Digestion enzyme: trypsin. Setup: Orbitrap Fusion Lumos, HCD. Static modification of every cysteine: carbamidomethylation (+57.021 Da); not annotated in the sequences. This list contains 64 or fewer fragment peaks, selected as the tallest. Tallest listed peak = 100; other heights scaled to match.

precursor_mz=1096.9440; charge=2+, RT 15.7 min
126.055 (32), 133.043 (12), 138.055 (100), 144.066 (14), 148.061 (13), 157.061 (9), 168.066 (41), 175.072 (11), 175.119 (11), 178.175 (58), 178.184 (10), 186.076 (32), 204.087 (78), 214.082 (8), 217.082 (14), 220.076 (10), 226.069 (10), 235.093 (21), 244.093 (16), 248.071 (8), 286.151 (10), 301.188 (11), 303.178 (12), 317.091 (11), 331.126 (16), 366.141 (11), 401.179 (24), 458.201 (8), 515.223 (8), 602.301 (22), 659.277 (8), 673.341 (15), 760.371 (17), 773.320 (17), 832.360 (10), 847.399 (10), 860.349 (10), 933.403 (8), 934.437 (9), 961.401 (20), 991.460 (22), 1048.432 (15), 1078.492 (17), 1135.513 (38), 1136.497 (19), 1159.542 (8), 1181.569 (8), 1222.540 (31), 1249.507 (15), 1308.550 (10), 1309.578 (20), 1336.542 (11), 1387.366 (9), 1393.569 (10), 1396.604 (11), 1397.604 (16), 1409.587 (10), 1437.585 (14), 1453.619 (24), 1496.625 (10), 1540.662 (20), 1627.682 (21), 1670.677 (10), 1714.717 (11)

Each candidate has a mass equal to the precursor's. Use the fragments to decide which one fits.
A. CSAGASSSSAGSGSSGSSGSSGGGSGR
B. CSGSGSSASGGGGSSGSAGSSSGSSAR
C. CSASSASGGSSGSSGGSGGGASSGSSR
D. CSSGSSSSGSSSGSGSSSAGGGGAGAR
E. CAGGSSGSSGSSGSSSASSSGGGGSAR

D; CSSGSSSSGSSSGSGSSSAGGGGAGAR.

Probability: 0.99
Identified fragments:
mz,ion
133.043,a1
175.119,y1
220.076,a2
248.071,b2
286.151,y3-NH3
303.178,y3
317.091,b3-H2O
602.301,y8
673.341,y9
760.371,y10
847.399,y11
934.437,y12
991.460,y13
1078.492,y14
1135.513,y15
1222.540,y16
1309.578,y17
1396.604,y18
1397.604,y18 isotope
1453.619,y19
1540.662,y20
1627.682,y21
1714.717,y22